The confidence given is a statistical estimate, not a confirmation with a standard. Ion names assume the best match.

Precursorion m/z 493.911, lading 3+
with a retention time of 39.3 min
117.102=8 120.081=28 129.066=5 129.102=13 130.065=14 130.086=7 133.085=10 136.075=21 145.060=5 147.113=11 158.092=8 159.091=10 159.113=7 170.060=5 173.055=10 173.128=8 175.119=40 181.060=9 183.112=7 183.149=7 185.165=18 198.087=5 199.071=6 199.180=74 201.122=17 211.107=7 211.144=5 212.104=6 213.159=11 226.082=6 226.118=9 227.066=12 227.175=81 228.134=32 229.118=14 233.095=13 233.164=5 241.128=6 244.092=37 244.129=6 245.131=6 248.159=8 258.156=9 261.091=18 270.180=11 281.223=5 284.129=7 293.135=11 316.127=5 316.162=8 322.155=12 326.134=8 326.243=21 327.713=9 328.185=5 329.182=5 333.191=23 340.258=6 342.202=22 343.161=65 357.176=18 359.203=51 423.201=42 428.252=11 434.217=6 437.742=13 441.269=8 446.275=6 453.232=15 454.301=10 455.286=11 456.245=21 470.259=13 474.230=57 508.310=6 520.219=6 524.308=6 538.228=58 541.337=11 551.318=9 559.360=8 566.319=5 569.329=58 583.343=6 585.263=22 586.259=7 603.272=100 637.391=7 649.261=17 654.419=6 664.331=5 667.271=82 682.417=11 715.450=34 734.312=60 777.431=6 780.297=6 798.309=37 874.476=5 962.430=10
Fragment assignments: 175.119 y_1; 322.155 y_2; 423.201 y_3; 212.104 y_3 2+; 538.228 y_4; 667.271 y_5; 798.309 y_6; 227.175 b_2; 326.243 b_3; 454.301 b_4; 569.329 b_5; 682.417 b_6; 158.092 y_1-NH3; 258.156 y_2-CH4SO; 359.203 y_3-CH4SO; 474.230 y_4-CH4SO; 520.219 y_4-H2O; 603.272 y_5-CH4SO; 649.261 y_5-H2O; 734.312 y_6-CH4SO; 780.297 y_6-H2O; 551.318 b_5-H2O; 199.180 a_2; 541.337 a_5; 654.419 a_6; 343.161 internal VQD; 357.176 internal QDI; 456.245 internal LVQD
Top candidate: LLVQDIMEDTM[Oxidation]R (prob. 0.99)
Modified residues: oxidation on M11
Share of listed intensity explained: 56%
Cleavages seen: 10 of 11
Protein's organism: Homo sapiens
Observed mass: 1478.711 Da

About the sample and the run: Organism: Homo sapiens. Conditions of this sample: material: urine; clinical group: healthy; extract: protein fraction (ultrafiltration retentate, digested); fraction: fraction 3-5; method: LC-MS/MS, Q Exactive. Fragmentation method: HCD.